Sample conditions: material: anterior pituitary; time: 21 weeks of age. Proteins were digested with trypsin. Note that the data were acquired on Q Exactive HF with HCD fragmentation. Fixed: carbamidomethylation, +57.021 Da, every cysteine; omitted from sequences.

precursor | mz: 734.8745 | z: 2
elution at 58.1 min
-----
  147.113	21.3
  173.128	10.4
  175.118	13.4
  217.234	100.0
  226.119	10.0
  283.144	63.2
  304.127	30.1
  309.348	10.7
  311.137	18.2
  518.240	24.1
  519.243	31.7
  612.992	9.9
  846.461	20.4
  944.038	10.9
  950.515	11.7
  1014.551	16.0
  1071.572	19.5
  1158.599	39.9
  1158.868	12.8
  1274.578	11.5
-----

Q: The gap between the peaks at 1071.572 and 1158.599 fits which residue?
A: The difference is 87.027, which corresponds to serine (S), residue mass 87.032.

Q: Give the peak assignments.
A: 175.118 -> y1, 283.144 -> a2, 311.137 -> b2, 519.243 -> y4, 846.461 -> y7, 1014.551 -> y9, 1071.572 -> y10, 1158.599 -> y11

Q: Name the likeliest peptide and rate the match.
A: YFSGPAITLENTR
Est. probability: 0.99